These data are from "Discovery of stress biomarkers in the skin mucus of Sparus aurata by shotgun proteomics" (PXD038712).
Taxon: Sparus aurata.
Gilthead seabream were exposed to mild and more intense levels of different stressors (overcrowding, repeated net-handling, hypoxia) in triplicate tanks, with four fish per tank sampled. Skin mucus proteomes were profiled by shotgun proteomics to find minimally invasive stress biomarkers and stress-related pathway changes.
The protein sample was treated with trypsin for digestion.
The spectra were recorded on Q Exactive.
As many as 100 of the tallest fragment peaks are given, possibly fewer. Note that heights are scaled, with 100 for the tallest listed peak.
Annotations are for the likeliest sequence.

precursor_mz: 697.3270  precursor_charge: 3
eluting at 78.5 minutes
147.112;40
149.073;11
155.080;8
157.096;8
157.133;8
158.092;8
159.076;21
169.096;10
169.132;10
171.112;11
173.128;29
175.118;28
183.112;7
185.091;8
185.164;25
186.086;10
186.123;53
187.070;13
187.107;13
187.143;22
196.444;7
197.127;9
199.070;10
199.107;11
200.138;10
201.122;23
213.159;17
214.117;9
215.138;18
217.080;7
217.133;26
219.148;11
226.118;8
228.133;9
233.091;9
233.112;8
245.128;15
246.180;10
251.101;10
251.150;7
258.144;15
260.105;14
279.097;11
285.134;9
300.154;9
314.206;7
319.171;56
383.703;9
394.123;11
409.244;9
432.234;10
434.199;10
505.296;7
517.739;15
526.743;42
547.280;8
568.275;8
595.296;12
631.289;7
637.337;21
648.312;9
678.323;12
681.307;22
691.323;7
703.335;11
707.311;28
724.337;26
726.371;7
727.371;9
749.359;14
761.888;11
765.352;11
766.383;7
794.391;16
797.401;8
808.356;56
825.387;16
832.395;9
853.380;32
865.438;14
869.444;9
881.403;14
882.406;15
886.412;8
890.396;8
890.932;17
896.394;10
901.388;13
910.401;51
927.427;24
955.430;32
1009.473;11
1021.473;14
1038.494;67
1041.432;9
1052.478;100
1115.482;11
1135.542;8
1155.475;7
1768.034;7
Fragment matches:
* 158.092 = y1-NH3
* 175.118 = y1
* 319.171 = y3
* 432.234 = b3
* 434.199 = y4
* 517.739 = y9-H2O++
* 526.743 = y9++
* 547.280 = y5
* 568.275 = b9++
* 595.296 = b4
* 691.323 = precursor-H2O+++
* 707.311 = y6
* 724.337 = b5
* 808.356 = y7
* 825.387 = a6
* 853.380 = b6
* 882.406 = a7
* 886.412 = b14++
* 910.401 = b7
* 955.430 = y8
* 1021.473 = b8-NH3
* 1038.494 = b8
* 1052.478 = y9
* 1135.542 = b9
Assignment: RQFYEEGKPFTC(cam)LDGSR [almost certain]
Mods: carbamidomethylation on C12
Elemental formula: C91H136N26O29S
Intensity explained: 40%
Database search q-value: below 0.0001
Protein's organism: Sparus aurata
Further peaks fit a co-eluting peptide: QAHLC(cam)ALAANC(cam)DEPMYVK [z=3] - y1 147.112, y2 246.180, y3 409.244, y5 637.337, b6 681.307, b7 794.391, y7 881.403, y8 1041.432, y9 1155.475